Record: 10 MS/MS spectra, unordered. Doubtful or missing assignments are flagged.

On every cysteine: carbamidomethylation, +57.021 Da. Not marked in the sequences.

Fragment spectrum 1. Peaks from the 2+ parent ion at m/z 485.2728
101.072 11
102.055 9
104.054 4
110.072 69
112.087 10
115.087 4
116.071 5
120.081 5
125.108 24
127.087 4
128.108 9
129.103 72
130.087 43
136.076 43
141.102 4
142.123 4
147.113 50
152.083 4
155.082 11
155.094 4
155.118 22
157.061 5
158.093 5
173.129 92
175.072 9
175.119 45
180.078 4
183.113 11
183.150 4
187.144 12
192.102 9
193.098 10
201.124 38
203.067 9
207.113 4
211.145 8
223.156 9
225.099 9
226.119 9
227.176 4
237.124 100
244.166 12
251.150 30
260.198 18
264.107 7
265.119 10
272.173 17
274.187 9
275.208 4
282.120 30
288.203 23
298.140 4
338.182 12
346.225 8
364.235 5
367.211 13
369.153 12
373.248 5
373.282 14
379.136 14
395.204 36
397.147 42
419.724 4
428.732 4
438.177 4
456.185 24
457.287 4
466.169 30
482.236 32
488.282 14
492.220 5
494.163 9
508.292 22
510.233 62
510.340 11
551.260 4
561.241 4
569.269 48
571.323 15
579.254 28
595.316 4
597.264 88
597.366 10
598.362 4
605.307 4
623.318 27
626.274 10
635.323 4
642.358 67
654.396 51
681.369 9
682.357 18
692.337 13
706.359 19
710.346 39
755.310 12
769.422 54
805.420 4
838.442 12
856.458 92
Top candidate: LSDGSHLLK
Reliability: 99%
Protein match: D-lactate dehydratase (NCU06603, Q7S9R2)
Precursor neutral mass: 968.531 Da
Peak identities: 110.072 -> imm. H, 129.103 -> y1-H2O, 130.087 -> y1-NH3, 147.113 -> y1, 173.129 -> a2, 183.113 -> b2-H2O, 201.124 -> b2, 260.198 -> y2, 282.120 -> internal GSH, 298.140 -> b3-H2O, 338.182 -> internal SHL, 364.235 -> internal HLL, 373.282 -> y3, 395.204 -> internal GSHL, 397.147 -> internal DGSH, 419.724 -> y8-H2O++, 428.732 -> y8++, 510.340 -> y4, 569.269 -> a6, 579.254 -> b6-H2O, 597.264 -> b6, 597.366 -> y5, 654.396 -> y6, 682.357 -> a7, 692.337 -> b7-H2O, 710.346 -> b7, 769.422 -> y7, 805.420 -> b8-H2O, 838.442 -> y8-H2O, 856.458 -> y8

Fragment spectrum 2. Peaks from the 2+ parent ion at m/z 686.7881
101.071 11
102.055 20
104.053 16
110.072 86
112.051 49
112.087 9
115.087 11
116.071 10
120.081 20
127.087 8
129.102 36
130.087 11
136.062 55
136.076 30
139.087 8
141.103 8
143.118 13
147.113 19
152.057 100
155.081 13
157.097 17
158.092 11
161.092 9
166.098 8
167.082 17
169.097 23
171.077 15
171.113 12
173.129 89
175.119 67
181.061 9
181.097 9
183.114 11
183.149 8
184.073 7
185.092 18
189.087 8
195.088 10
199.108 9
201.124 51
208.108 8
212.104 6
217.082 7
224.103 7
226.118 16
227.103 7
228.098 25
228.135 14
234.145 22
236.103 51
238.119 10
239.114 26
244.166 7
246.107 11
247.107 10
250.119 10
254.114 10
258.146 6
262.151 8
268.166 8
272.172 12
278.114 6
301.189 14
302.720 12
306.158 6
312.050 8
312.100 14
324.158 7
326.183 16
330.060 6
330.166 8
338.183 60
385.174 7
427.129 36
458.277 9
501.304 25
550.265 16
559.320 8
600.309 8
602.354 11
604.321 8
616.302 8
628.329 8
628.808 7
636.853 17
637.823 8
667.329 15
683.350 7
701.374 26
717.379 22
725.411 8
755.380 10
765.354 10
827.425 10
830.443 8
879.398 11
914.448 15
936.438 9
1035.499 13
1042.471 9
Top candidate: ES(ph)MDIDTPAVSK
Reliability: 90%
Protein match: 26S proteasome regulatory subunit RPN2 (rpn-2, Q7S0G3)
Precursor neutral mass: 1371.562 Da
Peak identities: 102.055 -> a1, 104.053 -> imm. M, 129.102 -> y1-H2O, 130.087 -> y1-NH3, 147.113 -> y1, 234.145 -> y2, 501.304 -> y5, 602.354 -> y6, 717.379 -> y7

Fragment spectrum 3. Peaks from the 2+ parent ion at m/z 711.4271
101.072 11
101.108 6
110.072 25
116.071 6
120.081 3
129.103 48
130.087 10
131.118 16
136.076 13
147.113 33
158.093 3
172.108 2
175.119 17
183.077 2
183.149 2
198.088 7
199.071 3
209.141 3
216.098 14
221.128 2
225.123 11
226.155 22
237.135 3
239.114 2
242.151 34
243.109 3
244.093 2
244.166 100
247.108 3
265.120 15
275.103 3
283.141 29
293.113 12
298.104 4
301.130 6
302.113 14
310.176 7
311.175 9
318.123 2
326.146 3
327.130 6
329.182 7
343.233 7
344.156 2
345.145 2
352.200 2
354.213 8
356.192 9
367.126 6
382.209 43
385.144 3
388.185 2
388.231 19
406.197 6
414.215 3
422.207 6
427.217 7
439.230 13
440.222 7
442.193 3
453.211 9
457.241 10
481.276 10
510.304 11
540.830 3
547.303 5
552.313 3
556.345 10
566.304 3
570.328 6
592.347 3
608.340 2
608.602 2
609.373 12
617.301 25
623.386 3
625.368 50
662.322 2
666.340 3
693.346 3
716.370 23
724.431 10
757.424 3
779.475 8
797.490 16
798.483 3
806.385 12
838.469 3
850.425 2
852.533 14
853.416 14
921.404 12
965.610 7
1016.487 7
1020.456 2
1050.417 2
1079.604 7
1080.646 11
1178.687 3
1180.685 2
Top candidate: IQNTIKVPGQVPK
Reliability: 99%
Protein match: Mitochondrial 2-oxodicarboxylate carrier 1 (NCU04837, Q7S6J8)
Precursor neutral mass: 1420.840 Da
Peak identities: 101.072 -> imm. Q, 101.108 -> imm. K, 129.103 -> y1-H2O, 130.087 -> y1-NH3, 147.113 -> y1, 225.123 -> b2-NH3, 226.155 -> y2-H2O, 242.151 -> b2, 244.166 -> y2, 283.141 -> internal PGQ, 326.146 -> internal QNT-H2O, 329.182 -> internal NTI, 343.233 -> y3, 344.156 -> internal QNT, 354.213 -> y7-NH3++, 356.192 -> b3, 382.209 -> internal VPGQ, 439.230 -> b4-H2O, 440.222 -> b4-NH3, 457.241 -> b4, 552.313 -> b5-H2O, 570.328 -> b5, 608.340 -> y6-NH3, 625.368 -> y6, 724.431 -> y7, 779.475 -> b7-H2O, 797.490 -> b7, 852.533 -> y8, 965.610 -> y9, 1079.604 -> b10, 1178.687 -> b11, 1180.685 -> y11

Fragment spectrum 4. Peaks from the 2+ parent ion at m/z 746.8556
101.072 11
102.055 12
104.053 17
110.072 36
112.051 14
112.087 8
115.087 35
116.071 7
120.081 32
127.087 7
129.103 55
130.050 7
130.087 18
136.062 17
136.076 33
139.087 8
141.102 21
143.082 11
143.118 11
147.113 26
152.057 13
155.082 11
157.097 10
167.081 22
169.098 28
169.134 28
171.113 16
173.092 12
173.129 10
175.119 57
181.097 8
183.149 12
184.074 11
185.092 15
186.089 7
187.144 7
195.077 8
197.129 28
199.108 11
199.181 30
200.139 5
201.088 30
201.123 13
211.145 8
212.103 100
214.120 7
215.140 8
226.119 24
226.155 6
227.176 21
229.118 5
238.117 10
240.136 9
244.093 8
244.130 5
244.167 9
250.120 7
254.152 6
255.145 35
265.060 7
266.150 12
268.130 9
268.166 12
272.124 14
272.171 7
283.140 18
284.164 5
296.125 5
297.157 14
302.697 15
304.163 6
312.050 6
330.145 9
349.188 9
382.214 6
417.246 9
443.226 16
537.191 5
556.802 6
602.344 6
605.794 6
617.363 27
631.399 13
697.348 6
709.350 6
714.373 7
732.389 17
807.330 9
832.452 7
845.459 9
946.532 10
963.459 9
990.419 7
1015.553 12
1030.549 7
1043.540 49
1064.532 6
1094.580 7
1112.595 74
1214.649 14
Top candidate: GGPAPS(ph)TIDSLLER
Reliability: 90%
Alternative assignments: GGPAPST(ph)IDSLLER (prob. 5%)
The doubt is over which residue is modified.
Protein match: Anucleate primary sterigmata protein B (NCU17239, V5IMM0)
Precursor neutral mass: 1491.697 Da
Peak identities for the first candidate: 102.055 -> imm. E, 112.087 -> imm. R-NH3, 175.119 -> y1, 212.103 -> b3, 226.119 -> internal GPA, 255.145 -> a4, 266.150 -> internal PAP, 283.140 -> b4, 304.163 -> y2, 417.246 -> y3, 556.802 -> y10-H3PO4++, 605.794 -> y10++, 617.363 -> y5, 714.373 -> y6-H2O, 732.389 -> y6, 1112.595 -> y10-H3PO4

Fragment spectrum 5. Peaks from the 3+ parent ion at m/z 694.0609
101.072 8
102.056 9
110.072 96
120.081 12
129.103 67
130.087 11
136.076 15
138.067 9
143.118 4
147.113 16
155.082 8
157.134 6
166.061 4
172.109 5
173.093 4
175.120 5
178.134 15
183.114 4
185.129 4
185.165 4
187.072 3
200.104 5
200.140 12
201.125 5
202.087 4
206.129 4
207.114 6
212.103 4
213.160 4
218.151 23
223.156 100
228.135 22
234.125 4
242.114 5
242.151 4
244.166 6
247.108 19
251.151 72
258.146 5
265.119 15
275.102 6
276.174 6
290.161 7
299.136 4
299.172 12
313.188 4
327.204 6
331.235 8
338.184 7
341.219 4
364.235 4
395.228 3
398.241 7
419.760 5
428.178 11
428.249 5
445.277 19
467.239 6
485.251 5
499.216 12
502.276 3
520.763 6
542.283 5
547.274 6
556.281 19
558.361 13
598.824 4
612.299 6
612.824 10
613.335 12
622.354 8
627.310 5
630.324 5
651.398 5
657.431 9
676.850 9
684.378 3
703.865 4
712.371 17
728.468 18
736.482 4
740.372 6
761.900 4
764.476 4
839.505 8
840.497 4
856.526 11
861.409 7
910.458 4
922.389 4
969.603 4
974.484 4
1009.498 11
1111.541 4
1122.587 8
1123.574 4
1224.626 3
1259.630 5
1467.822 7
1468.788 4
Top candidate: HISFKPGSGEAIQAVINIAK
Reliability: 90%
Protein match: Fatty acid synthase subunit beta (cel-2, V5IMJ4)
Precursor neutral mass: 2079.161 Da
Peak identities: 101.072 -> imm. Q, 102.056 -> imm. E, 110.072 -> imm. H, 120.081 -> imm. F, 129.103 -> y1-H2O, 130.087 -> y1-NH3, 147.113 -> y1, 155.082 -> internal PG, 157.134 -> internal AI-CO, 172.109 -> internal QA-CO, 185.129 -> internal AI, 185.165 -> internal VI-CO, 187.072 -> internal GE, 200.104 -> internal QA, 200.140 -> y2-H2O, 201.125 -> y2-NH3, 213.160 -> internal VI, 218.151 -> y2, 223.156 -> a2, 228.135 -> internal IN, 234.125 -> b4-H2O++, 242.114 -> internal PGS, 242.151 -> internal IQ, 251.151 -> b2, 299.136 -> internal PGSG, 299.172 -> internal QAV, 313.188 -> internal AIQ, 327.204 -> internal VIN, 331.235 -> y3, 338.184 -> b3, 341.219 -> internal INI, 398.241 -> internal AVIN, 428.178 -> internal PGSGE, 428.249 -> y4-NH3, 445.277 -> y4, 467.239 -> b4-H2O, 485.251 -> b4, 499.216 -> internal PGSGEA, 520.763 -> b10++, 547.274 -> b11-H2O++, 556.281 -> b11++, 558.361 -> y5, 612.824 -> b12++, 657.431 -> y6, 676.850 -> b13++, 703.865 -> b14-NH3++, 712.371 -> b14++, 728.468 -> y7, 761.900 -> b15++, 839.505 -> y8-NH3, 856.526 -> y8, 969.603 -> y9, 1224.626 -> b12, 1467.822 -> y15

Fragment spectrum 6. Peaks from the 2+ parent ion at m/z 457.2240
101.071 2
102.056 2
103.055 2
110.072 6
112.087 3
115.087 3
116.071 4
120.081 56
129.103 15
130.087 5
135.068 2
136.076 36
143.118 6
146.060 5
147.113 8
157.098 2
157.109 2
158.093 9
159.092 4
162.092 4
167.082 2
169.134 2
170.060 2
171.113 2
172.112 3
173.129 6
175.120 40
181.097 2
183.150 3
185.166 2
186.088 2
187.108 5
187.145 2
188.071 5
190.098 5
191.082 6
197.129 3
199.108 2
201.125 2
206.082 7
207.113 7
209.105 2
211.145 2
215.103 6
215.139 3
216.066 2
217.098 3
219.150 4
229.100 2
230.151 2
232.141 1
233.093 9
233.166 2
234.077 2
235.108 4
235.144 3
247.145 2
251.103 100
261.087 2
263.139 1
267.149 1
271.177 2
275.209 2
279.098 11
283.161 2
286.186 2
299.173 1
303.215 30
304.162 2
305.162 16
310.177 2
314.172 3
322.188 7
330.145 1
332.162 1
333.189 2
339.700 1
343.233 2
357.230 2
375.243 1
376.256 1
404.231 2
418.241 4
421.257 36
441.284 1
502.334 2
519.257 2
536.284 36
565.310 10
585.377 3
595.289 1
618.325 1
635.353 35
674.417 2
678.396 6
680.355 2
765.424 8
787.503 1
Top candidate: DYVDVFR
Reliability: 99%
Protein match: Aspartate--tRNA ligase, cytoplasmic (NCU00915, Q7SFD2)
Precursor neutral mass: 912.433 Da
Peak identities: 112.087 -> imm. R-NH3, 120.081 -> imm. F, 136.076 -> imm. Y, 157.109 -> y1-H2O, 158.093 -> y1-NH3, 175.120 -> y1, 187.108 -> internal VD-CO, 215.103 -> internal VD, 219.150 -> internal VF-CO, 235.144 -> internal YV-CO, 247.145 -> internal VF, 251.103 -> a2, 261.087 -> b2-H2O, 263.139 -> internal YV, 279.098 -> b2, 305.162 -> y2-NH3, 314.172 -> internal VDV, 322.188 -> y2, 404.231 -> y3-NH3, 421.257 -> y3, 519.257 -> y4-NH3, 536.284 -> y4, 618.325 -> y5-NH3, 635.353 -> y5

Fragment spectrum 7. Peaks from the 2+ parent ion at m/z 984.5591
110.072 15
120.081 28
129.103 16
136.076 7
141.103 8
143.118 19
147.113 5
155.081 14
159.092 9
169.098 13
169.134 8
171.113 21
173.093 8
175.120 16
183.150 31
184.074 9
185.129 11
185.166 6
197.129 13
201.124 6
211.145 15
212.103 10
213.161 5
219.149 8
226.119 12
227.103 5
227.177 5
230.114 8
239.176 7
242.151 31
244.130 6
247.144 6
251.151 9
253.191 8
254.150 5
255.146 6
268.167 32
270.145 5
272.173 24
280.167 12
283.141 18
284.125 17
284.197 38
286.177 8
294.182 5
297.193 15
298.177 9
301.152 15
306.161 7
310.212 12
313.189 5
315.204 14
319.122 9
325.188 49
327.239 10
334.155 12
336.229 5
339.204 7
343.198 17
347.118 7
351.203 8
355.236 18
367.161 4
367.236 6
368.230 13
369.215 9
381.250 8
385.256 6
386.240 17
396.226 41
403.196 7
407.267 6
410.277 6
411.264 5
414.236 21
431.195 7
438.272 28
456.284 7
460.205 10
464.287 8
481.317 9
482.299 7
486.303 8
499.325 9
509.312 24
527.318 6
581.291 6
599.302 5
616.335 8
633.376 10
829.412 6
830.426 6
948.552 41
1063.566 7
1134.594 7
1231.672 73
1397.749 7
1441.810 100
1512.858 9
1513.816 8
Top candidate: GIIATAPIPADTTLFTIPR
Reliability: 99%
Protein match: SET domain-containing protein (NCU09827, Q7S1R5)
Precursor neutral mass: 1967.104 Da
Peak identities: 120.081 -> imm. F, 143.118 -> a2, 171.113 -> b2, 175.120 -> y1, 226.119 -> internal ATA-H2O, 244.130 -> internal ATA, 255.146 -> y2-NH3, 268.167 -> internal IAT-H2O, 270.145 -> internal TAP, 272.173 -> y2, 284.125 -> internal PAD, 284.197 -> b3, 286.177 -> internal IAT, 327.239 -> a4, 355.236 -> b4, 368.230 -> y3-NH3, 385.256 -> y3, 438.272 -> b5-H2O, 456.284 -> b5, 486.303 -> y4, 499.325 -> a6, 509.312 -> b6-H2O, 527.318 -> b6, 599.302 -> internal PADTTL, 616.335 -> y11++, 633.376 -> y5, 948.552 -> y8, 1063.566 -> y9, 1134.594 -> y10, 1231.672 -> y11, 1441.810 -> y13, 1512.858 -> y14

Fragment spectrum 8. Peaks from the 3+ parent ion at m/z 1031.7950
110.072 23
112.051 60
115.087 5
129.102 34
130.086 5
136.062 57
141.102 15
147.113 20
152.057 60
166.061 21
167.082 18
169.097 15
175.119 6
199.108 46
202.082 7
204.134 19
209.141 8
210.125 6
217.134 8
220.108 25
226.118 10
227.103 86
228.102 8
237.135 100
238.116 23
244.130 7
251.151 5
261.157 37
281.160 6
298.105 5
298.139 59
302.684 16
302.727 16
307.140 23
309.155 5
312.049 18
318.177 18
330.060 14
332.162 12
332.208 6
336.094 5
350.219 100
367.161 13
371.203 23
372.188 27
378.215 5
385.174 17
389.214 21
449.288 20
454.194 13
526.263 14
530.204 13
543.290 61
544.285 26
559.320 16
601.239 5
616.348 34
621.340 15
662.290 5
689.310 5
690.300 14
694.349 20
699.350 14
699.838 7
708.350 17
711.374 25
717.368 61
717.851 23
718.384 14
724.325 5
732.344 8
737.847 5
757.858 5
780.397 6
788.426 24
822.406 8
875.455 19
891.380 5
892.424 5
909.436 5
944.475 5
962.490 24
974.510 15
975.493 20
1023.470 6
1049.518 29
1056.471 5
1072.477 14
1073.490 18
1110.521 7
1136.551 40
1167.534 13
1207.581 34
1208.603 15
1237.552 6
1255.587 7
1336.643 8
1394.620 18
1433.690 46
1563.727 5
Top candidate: VHLVGDSNSNSGSAS(ph)PAPEASSSSATGGIQNK
Reliability: 85%
Alternative assignments: VHLVGDSNSNSGS(ph)ASPAPEASSSSATGGIQNK (prob. 10%)
The doubt is over which residue is modified.
Protein match: Uncharacterized protein (NCU08358, Q7SGQ7)
Precursor neutral mass: 3092.363 Da
Peak identities for the first candidate: 110.072 -> imm. H, 129.102 -> y1-H2O, 130.086 -> y1-NH3, 147.113 -> y1, 209.141 -> a2, 237.135 -> b2, 244.130 -> y2-NH3, 261.157 -> y2, 298.139 -> internal APE, 332.208 -> b3-H2O, 336.094 -> internal AS(ph)P, 350.219 -> b3, 371.203 -> y3-H2O, 372.188 -> y3-NH3, 385.174 -> internal PEAS, 389.214 -> y3, 449.288 -> b4, 559.320 -> y5, 616.348 -> y6, 621.340 -> b6, 708.350 -> y15-H2O++, 788.426 -> y8, 822.406 -> b8, 875.455 -> y9, 892.424 -> b9-NH3, 909.436 -> b9, 944.475 -> y10-H2O, 962.490 -> y10, 1023.470 -> b10, 1049.518 -> y11, 1110.521 -> b11, 1136.551 -> y12, 1167.534 -> b12, 1207.581 -> y13, 1237.552 -> b13-NH3, 1336.643 -> y14, 1394.620 -> b15-H3PO4, 1433.690 -> y15

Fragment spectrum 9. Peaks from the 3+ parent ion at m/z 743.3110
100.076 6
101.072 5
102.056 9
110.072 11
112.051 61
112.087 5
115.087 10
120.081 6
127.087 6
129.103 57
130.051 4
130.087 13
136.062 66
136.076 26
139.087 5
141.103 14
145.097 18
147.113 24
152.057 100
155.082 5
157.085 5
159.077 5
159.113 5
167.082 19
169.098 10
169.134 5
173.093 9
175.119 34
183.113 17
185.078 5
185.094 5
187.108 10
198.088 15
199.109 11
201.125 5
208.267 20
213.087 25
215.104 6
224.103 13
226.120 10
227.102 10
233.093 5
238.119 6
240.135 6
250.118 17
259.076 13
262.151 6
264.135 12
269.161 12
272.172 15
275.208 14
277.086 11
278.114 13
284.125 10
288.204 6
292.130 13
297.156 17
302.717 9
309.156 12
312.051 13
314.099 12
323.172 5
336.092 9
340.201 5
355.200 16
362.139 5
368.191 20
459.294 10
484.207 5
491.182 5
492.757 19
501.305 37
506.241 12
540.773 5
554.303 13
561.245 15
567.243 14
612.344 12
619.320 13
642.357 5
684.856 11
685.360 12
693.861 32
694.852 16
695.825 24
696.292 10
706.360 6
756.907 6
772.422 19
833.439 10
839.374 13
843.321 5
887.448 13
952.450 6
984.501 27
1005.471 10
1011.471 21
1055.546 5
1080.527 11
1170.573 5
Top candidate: ATS(ph)EDVEM(ox)VDAPDAAEPEKK
Reliability: 80%
Alternative assignments: AT(ph)SEDVEM(ox)VDAPDAAEPEKK (prob. 10%)
The doubt is over which residue is modified.
Protein match: Nucleolar protein 56 (NCU06943, Q7S0H3)
Precursor neutral mass: 2226.911 Da
Peak identities for the first candidate: 102.056 -> imm. E, 129.103 -> y1-H2O, 130.087 -> y1-NH3, 145.097 -> a2, 147.113 -> y1, 155.082 -> b2-H2O, 173.093 -> b2, 275.208 -> y2, 492.757 -> y9++, 501.305 -> y4, 612.344 -> y5-H2O, 772.422 -> y7, 887.448 -> y8, 984.501 -> y9, 1055.546 -> y10, 1170.573 -> y11

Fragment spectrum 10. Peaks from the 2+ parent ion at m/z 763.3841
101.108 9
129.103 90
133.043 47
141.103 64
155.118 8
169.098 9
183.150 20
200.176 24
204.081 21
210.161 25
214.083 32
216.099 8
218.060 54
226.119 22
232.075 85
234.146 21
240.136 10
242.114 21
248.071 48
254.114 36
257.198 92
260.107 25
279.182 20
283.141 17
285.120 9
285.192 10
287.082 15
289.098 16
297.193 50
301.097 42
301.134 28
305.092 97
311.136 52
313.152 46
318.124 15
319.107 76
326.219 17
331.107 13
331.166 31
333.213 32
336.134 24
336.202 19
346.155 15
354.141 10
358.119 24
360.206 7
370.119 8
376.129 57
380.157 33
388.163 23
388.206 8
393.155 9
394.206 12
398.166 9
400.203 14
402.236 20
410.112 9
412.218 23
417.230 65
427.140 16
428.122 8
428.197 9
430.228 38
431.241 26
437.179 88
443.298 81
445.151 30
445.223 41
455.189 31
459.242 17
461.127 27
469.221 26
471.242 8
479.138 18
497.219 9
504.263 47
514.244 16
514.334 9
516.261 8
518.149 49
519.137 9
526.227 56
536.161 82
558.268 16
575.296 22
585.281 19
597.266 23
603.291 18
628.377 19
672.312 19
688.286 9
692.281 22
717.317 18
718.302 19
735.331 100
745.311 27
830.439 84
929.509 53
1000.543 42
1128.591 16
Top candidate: (pyro)-QAAGSGAAVSDNAPAKK
Reliability: 99%
Protein match: DUF1687-domain-containing protein (NCU02595, Q7SG25)
Precursor neutral mass: 1524.754 Da
Peak identities: 101.108 -> imm. K, 129.103 -> y1-H2O, 216.099 -> internal AGS, 226.119 -> a3, 240.136 -> internal APA, 254.114 -> b3, 257.198 -> y2-H2O, 283.141 -> a4, 297.193 -> internal PAK, 311.136 -> b4, 380.157 -> b5-H2O, 398.166 -> b5, 437.179 -> b6-H2O, 443.298 -> y4, 455.189 -> b6, 514.334 -> y5, 526.227 -> b7, 597.266 -> b8, 628.377 -> y6, 830.439 -> y8, 929.509 -> y9, 1000.543 -> y10, 1128.591 -> y12

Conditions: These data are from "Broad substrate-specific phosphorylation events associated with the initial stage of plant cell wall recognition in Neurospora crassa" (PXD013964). The analysed material came from Neurospora crassa. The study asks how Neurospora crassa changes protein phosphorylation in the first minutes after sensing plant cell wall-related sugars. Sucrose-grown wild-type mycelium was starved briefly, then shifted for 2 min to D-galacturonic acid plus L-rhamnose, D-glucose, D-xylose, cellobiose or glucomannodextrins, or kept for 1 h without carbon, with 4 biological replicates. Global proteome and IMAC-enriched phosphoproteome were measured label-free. Enzymatic digestion was performed using trypsin. Instrument: Q Exactive.